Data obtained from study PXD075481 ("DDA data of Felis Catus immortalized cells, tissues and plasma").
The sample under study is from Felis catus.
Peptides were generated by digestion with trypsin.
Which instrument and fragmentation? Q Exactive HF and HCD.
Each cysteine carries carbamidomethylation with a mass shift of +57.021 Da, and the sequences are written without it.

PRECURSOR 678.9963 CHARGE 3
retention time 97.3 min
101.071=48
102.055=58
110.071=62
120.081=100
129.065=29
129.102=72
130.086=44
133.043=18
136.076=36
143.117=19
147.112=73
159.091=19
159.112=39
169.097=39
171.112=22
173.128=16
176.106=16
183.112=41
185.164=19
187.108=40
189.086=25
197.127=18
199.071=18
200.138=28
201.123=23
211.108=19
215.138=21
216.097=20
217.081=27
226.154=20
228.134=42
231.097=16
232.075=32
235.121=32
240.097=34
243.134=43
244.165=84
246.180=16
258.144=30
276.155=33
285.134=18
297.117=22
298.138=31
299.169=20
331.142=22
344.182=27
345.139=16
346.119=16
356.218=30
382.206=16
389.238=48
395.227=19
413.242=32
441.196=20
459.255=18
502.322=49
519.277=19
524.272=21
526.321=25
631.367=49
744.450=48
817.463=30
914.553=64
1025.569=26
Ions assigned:
* 147.112 = y1+ +K
* 246.180 = y2+ +V
* 817.463 = y7+
* 129.102 = y1-H2O+
* 130.086 = y1-NH3+
* 102.055 = imm. E
* 110.071 = imm. H
* 120.081 = imm. F
* 133.043 = imm. C(cam)
* 136.076 = imm. Y
Candidate peptides:
* IPHFGYCDEVDLTELVK: about even, 60%
Measured neutral mass: 2033.967 Da
Likely interfering peptide: VSEQGLIEILEK (2+, m/z 679.38): b2+ 187.108, y2+ 276.155, y3+ 389.238, y4+ 502.322, y5+ 631.367, y6+ 744.450, y8+ 914.553